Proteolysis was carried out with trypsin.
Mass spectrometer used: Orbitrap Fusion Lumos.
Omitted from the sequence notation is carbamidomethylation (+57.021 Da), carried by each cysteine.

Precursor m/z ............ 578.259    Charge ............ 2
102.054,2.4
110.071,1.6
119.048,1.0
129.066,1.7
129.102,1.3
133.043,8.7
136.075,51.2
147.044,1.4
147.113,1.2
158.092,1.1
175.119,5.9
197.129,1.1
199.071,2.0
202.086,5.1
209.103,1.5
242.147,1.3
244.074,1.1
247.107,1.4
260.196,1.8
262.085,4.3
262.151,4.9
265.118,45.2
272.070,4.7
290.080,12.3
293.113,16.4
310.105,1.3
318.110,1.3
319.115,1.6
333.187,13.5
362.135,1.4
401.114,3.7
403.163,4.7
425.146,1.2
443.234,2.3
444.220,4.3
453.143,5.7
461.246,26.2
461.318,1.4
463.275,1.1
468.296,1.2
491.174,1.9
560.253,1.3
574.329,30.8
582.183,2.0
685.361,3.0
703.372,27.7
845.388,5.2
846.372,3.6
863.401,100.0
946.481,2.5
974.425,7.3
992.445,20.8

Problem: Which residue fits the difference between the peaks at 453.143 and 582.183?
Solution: That is a gap of 129.040, so it matches glutamate (E) (residue mass 129.043).

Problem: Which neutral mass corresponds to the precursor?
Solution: M = (m/z − 1.00728) × 2 = 1154.503 Da.

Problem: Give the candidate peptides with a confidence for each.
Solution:
1) YECEIQASR	0.99

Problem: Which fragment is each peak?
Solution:
102.054: immonium E
133.043: immonium C(cam)
136.075: immonium Y
158.092: y(1)-17
175.119: y(1)
242.147: internal IQ
262.085: internal EC-28
262.151: y(2)
265.118: a(2)
272.070: internal EC-18
290.080: internal EC
293.113: b(2)
333.187: y(3)
403.163: internal CEI
425.146: a(3)
443.234: y(4)-18
444.220: y(4)-17
453.143: b(3)
461.246: y(4)
574.329: y(5)
582.183: b(4)
685.361: y(6)-18
703.372: y(6)
845.388: y(7)-18
846.372: y(7)-17
863.401: y(7)
974.425: y(8)-18
992.445: y(8)

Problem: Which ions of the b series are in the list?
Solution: b2, b3 and b4.

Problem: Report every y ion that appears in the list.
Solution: y1, y2, y3, y4, y5, y6, y7 and y8.

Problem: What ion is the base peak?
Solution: m/z 863.401 is labelled y(7), which refers to the last 7 residues (CEIQASR), charge 1+.